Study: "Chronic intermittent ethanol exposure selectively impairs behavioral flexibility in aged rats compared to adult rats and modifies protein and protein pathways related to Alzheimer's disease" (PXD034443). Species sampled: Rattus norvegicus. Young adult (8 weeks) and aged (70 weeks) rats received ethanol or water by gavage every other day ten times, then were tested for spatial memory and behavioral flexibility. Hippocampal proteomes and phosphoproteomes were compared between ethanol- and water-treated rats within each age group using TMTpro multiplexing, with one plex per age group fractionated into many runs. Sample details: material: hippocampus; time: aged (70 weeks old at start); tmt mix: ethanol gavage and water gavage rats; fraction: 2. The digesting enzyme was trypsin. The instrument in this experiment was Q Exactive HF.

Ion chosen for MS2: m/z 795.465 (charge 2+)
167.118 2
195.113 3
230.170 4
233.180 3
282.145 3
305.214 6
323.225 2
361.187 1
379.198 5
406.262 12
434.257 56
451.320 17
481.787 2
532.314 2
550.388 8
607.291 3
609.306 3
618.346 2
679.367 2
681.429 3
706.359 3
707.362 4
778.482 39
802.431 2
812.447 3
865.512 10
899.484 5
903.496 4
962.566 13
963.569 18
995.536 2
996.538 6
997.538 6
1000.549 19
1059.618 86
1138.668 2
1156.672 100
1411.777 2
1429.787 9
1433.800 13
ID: [TMTpro]-EPPPSPMVK[TMTpro]
Estimated probability: 99%
Other candidates: -
Mods: a TMTpro tag on the N-terminus and a TMTpro tag on K9
Theoretical neutral mass: 1588.9144 Da
Share of listed intensity explained: 77%
Bond coverage: 8 of 8
From protein: Arf-GAP with GTPase, ANK repeat and PH domain-containing protein 2 (Agap2, Q8CGU4)
Location: 817-825
Organism: Rattus norvegicus
Neutral mass: 1588.915 Da
Fragment matches: int. PP-CO = 167.118; int. PP = 195.113; int. PPS = 282.145; intact tag = 305.214; int. PPPS = 379.198; a1 = 406.262; b1 = 434.257; y1 = 451.320; y6++ = 481.787; y2 = 550.388; int. PPPSPM = 607.291; int. PPSPMV = 609.306; y3 = 681.429; y4 = 778.482; b5 = 812.447; y5 = 865.512; y6 = 962.566; y7 = 1059.618; y8-H2O = 1138.668; y8 = 1156.672